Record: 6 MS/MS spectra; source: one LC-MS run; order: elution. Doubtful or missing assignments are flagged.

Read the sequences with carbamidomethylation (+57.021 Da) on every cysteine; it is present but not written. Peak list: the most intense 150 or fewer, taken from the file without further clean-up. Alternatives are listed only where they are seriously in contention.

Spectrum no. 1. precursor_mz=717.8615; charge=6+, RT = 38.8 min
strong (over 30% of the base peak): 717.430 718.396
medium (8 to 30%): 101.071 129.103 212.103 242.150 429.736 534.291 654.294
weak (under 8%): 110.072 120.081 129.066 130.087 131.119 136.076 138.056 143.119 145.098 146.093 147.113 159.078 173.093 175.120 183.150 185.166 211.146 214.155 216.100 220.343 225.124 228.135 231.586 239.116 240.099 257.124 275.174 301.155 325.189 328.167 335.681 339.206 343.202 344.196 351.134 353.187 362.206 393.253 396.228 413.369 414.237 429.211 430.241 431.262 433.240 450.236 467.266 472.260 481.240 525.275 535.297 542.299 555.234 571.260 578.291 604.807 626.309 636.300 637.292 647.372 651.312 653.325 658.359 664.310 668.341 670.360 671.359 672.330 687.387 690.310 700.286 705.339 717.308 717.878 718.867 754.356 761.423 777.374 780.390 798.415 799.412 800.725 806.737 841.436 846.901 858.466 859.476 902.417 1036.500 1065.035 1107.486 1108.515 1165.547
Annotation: 101.071 Imm-Q, 110.072 Imm-H, 129.103 y(1)-H2O, 130.087 y(1)-NH3, 136.076 Imm-Y, 147.113 y(1), 159.078 int SA, 173.093 y(3)-NH3++, 183.150 int PL-CO, 211.146 int PL, 212.103 int PN, 214.155 a(2), 216.100 int QS, 225.124 b(2)-NH3, 228.135 int NL, 242.150 b(2), 257.124 int QQ, 275.174 y(2), 301.155 int QTA, 325.189 b(3)-H2O, 339.206 int QPL, 343.202 b(3), 344.196 y(3)-H2O, 362.206 y(3), 396.228 b(4)-H2O, 414.237 b(4), 429.211 int QTAQ, 429.736 y(8)++, 430.241 y(8)++ isotope, 433.240 y(4), 467.266 int QQPL, 525.275 b(5)-NH3, 534.291 y(5), 535.297 y(5) isotope, 542.299 b(5), 647.372 y(6), 653.325 b(6)-NH3, 670.360 b(6), 671.359 b(6) isotope, 761.423 y(7), 780.390 b(7)-H2O, 798.415 b(7), 799.412 b(7) isotope, 841.436 y(8)-NH3, 858.466 y(8), 859.476 y(8) isotope
Peptide candidates:
#1 LQTAQQQPLQQLQQQQQYHHHHAQQSAAASPNLTASQK via the M+1 peak - favoured

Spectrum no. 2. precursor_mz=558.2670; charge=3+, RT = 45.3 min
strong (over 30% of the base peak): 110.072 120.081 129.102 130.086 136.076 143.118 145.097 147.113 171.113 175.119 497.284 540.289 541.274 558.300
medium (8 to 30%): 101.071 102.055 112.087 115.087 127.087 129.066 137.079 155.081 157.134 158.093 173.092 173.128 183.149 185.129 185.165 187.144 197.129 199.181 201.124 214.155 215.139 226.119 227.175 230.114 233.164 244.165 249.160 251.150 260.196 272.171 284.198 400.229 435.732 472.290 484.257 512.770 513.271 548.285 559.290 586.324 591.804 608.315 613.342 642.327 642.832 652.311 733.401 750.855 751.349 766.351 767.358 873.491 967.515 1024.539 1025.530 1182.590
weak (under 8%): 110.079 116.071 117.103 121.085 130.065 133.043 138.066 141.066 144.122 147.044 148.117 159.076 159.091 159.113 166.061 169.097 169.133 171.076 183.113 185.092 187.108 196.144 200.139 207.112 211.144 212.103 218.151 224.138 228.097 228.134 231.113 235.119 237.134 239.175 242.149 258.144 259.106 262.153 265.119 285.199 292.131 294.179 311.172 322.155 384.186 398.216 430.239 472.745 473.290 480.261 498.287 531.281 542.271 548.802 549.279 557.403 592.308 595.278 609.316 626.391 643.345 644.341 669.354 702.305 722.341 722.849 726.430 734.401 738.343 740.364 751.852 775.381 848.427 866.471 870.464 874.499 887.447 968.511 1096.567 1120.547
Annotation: 110.072 Imm-H, 112.087 Imm-R-NH3, 120.081 Imm-F, 121.085 Imm-F isotope, 133.043 Imm-C(cam), 145.097 a(2), 155.081 b(2)-H2O, 158.093 y(1)-NH3, 173.092 b(2), 175.119 y(1), 212.103 b(3)-H2O, 226.119 int AGP, 228.134 y(4)-NH3++, 230.114 b(3), 262.153 y(2), 435.732 y(7)++, 472.290 y(4), 473.290 y(4) isotope, 484.257 y(8)++, 512.770 y(9)++, 513.271 y(9)++ isotope, 548.285 y(10)++, 586.324 y(5), 591.804 y(11)++, 592.308 y(11)++ isotope, 642.327 y(12)++, 642.832 y(12)++ isotope, 722.341 y(13)++, 733.401 y(6), 734.401 y(6) isotope, 750.855 y(14)++, 870.464 y(7), 967.515 y(8), 968.511 y(8) isotope, 1024.539 y(9), 1182.590 y(11)
Peptide candidates:
#1 TAGCTSAGPHFNPLSR - secure

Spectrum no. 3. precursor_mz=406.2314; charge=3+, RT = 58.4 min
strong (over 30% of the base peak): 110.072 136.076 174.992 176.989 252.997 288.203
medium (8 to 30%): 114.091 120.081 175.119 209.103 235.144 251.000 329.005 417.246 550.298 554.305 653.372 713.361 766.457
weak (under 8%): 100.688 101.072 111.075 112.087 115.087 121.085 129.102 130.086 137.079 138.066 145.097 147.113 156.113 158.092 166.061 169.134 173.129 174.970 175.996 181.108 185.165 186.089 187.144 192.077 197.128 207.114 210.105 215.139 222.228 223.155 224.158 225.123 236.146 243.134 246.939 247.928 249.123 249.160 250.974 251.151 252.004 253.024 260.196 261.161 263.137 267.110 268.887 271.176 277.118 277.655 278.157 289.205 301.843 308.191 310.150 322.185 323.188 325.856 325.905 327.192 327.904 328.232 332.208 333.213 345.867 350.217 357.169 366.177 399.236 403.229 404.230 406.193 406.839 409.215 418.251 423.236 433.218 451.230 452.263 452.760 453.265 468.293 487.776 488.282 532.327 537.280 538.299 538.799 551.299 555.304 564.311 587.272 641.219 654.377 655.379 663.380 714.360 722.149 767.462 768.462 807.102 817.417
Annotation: 110.072 Imm-H, 111.075 Imm-H isotope, 112.087 Imm-R-NH3, 114.091 a(1), 158.092 y(1)-NH3, 175.119 y(1), 215.139 a(2), 225.123 b(2)-H2O, 243.134 b(2), 271.176 y(2)-NH3, 277.655 y(4)++, 278.157 y(4)++ isotope, 288.203 y(2), 289.205 y(2) isotope, 301.843 y(7)+++, 310.150 int TAH, 322.185 int AHL, 323.188 int AHL isotope, 327.192 y(5)++, 350.217 int HLV, 366.177 int VHE, 399.236 y(3)-H2O, 417.246 y(3), 418.251 y(3) isotope, 423.236 a(4), 433.218 b(4)-H2O, 451.230 b(4), 452.263 y(7)++, 452.760 y(7)++ isotope, 453.265 y(7)++ 2nd isotope, 487.776 y(8)++, 488.282 y(8)++ isotope, 537.280 y(4)-NH3, 538.299 y(9)++, 538.799 y(9)++ isotope, 554.305 y(4), 555.304 y(4) isotope, 564.311 b(5), 653.372 y(5), 654.377 y(5) isotope, 655.379 y(5) 2nd isotope, 663.380 b(6), 766.457 y(6), 767.462 y(6) isotope, 768.462 y(6) 2nd isotope
Peptide candidates:
#1 [Formyl]-ITAHLVHELR - probable

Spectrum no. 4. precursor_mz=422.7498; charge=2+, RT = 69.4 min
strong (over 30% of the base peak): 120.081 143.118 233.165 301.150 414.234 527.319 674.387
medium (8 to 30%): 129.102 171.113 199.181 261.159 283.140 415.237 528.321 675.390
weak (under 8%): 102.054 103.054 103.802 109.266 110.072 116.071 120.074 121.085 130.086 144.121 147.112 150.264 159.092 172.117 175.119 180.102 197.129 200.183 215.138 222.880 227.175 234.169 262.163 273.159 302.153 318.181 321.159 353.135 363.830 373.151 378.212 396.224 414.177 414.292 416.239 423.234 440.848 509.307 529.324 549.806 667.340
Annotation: 120.081 Imm-F, 121.085 Imm-F isotope, 129.102 y(1)-H2O, 130.086 y(1)-NH3, 143.118 a(2), 144.121 a(2) isotope, 147.112 y(1), 171.113 b(2), 172.117 b(2) isotope, 199.181 int II-CO, 200.183 int II-CO isotope, 227.175 int II, 233.165 int LF-CO, 234.169 int LF-CO isotope, 261.159 int LF, 262.163 int LF isotope, 283.140 y(3)-H2O, 301.150 y(3), 302.153 y(3) isotope, 318.181 b(3), 396.224 y(4)-H2O, 414.234 y(4), 415.237 y(4) isotope, 416.239 y(4) 2nd isotope, 509.307 y(5)-H2O, 527.319 y(5), 528.321 y(5) isotope, 529.324 y(5) 2nd isotope, 674.387 y(6), 675.390 y(6) isotope
Peptide candidates:
#1 GLFIID[Dehydrated]GK - probable

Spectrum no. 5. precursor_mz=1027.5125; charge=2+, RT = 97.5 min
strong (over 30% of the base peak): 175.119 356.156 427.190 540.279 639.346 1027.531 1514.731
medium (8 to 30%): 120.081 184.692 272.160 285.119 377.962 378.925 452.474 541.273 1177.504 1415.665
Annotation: 120.081 Imm-F, 175.119 y(1), 285.119 b(3), 356.156 b(4), 427.190 b(5), 540.279 b(6), 639.346 b(7), 1415.665 y(12), 1514.731 y(13)
Peptide candidates:
#1 [Formyl]-GAQAAIVVYDITNTDTFAR - uncertain

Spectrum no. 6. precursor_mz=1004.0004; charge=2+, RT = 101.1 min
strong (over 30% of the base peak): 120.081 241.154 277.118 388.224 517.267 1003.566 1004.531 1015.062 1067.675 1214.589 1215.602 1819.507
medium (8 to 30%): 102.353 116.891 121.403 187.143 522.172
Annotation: 120.081 Imm-F, 241.154 b(2), 277.118 int FE, 388.224 b(3), 517.267 b(4), 1214.589 y(10), 1215.602 y(10) isotope
Peptide candidates:
#1 [Formyl]-VLFEYIPQNEDELELK - uncertain

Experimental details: The sample originates from Homo sapiens. The peptides come from proteins digested with trypsin. Mass spectrometer Q Exactive Plus, fragmentation HCD.